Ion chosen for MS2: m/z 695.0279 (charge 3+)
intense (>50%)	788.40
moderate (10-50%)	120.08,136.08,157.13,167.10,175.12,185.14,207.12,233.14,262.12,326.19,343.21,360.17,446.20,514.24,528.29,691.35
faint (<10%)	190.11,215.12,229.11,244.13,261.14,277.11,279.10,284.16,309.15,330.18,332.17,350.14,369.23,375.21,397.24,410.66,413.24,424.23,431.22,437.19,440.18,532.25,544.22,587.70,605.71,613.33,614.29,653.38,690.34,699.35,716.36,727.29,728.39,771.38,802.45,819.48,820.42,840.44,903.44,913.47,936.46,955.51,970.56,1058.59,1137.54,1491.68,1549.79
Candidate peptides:
1. LAAFETTIVAYDPYANPAR: very likely
Mods: none
Molecular formula: C96H143N23O29
Precursor error: +9.4 ppm
Share of listed intensity explained: 43%
Bond coverage: 7 of 18
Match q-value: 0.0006
Protein: D-3-phosphoglycerate dehydrogenase (Cgl1284, Q8NQY7)
Protein positions: 163-181
Organism: Corynebacterium glutamicum
Observed mass: 2082.062 Da
Peak identities: immonium F at 120.08, immonium Y at 136.08, a2 at 157.13, y1 at 175.12, y3-NH3 at 326.19, y3 at 343.21, y5 at 528.29, int(PYANPA) at 614.29, y6 at 691.35, b7-H2O at 716.36, y7-NH3 at 771.38, y7 at 788.40, y8 at 903.44, y10 at 1137.54

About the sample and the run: In terms of species, the sample is from Corynebacterium glutamicum ATCC 13032. Sample conditions: strain: ATCC 13032; genotype: wild type; material: cells; medium: glucose minimal medium; time: late exponential phase; treatment: regular iron; dose: 36 µM iron. Digestion: trypsin. Mass spectrometer: TripleTOF 6600.